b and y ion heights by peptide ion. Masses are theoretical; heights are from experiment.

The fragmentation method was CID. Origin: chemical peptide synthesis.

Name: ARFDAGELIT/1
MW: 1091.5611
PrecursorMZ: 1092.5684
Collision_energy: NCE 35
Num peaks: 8
375.214 30 b3
490.241 989 b4
561.278 110 b5
618.299 100 b6
747.342 759 b7
860.426 569 b8
973.510 999 b9
1021.531 20 y9

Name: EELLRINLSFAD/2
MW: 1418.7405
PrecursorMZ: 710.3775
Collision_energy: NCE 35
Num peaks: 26
205.082 15 y2
259.092 15 b2
352.150 106 y3
372.177 30 b3
439.182 212 y4
468.251 30 y8++
485.261 45 b4
491.290 30 b8++
524.793 45 y9++
534.806 61 b9++
552.266 182 y5
581.335 91 y10++
608.340 288 b10++
641.362 136 b5
643.859 999 b11++
645.856 106 y11++
666.309 409 y6
754.446 121 b6
779.393 91 y7
868.489 197 b7
935.495 121 y8
981.573 605 b8
1048.579 45 y9
1068.605 272 b9
1161.663 45 y10
1215.673 166 b10

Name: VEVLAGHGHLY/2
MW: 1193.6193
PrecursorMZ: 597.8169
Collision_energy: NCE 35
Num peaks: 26
182.081 30 y1
229.118 330 b2
295.165 140 y2
328.187 260 b3
342.167 40 y6++
353.698 20 b7++
377.685 50 y7++
432.224 50 y3
434.227 70 y8++
441.271 90 b4
450.738 589 b9++
483.761 480 y9++
489.246 130 y4
507.280 999 b10++
512.308 70 b5
548.283 130 y10++
569.329 90 b6
626.305 120 y5
683.326 480 y6
706.388 100 b7
754.363 519 y7
763.410 30 b8
867.447 340 y8
900.469 440 b9
966.516 240 y9
1013.553 40 b10

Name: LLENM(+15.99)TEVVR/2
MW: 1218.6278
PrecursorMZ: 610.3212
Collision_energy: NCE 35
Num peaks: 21
175.119 80 y1
227.175 260 b2
274.187 260 y2
356.218 90 b3
373.256 430 y3
375.694 20 y6++
432.716 50 y7++
470.261 90 b4
497.237 460 y8++
502.298 210 y4
553.779 390 y9++
603.346 420 y5
617.296 30 b5
718.344 30 b6
750.381 170 y6
847.387 110 b7
864.424 709 y7
946.455 90 b8
993.467 999 y8
1045.523 180 b9
1106.551 30 y9

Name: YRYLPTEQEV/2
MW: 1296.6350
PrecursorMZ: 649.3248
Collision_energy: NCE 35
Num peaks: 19
247.129 20 y2
320.172 40 b2
375.187 40 y3
462.235 20 b7++
483.235 20 b3
504.230 20 y4
526.264 100 b8++
567.793 30 y9++
590.785 999 b9++
596.319 909 b4
605.278 20 y5
693.372 30 b5
702.330 679 y6
794.420 70 b6
815.415 20 y7
923.462 180 b7
978.478 40 y8
1051.521 170 b8
1180.563 30 b9

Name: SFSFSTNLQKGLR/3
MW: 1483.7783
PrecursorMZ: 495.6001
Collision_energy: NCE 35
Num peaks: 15
235.108 240 b2
322.140 40 b3
345.224 10 y3
357.735 10 y6++
414.756 20 y7++
465.280 50 y8++
469.208 20 b4
473.319 20 y4
508.796 100 y9++
556.240 10 b5
582.330 290 y10++
625.846 999 y11++
655.841 10 b12++
657.288 10 b6
699.380 20 y12++

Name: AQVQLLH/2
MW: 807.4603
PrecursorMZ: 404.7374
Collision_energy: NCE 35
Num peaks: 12
156.077 160 y1
200.103 490 b2
269.161 60 y2
299.171 160 b3
305.190 10 y5++
369.219 70 y6++
382.245 100 y3
427.230 20 b4
510.303 310 y4
540.314 30 b5
609.372 999 y5
653.398 200 b6

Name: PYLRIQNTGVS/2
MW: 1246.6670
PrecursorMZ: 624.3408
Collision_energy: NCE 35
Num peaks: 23
205.118 10 y2
261.123 50 b2
262.140 20 y3
363.187 20 y4
374.207 30 b3
386.229 10 b6++
443.251 50 b7++
477.230 60 y5
493.775 120 b8++
494.283 50 y9++
522.285 549 b9++
530.309 70 b4
571.819 999 b10++
575.814 30 y10++
605.289 70 y6
643.393 60 b5
718.373 10 y7
771.451 220 b6
874.474 30 y8
885.494 100 b7
986.542 40 b8
987.558 90 y9
1043.563 140 b9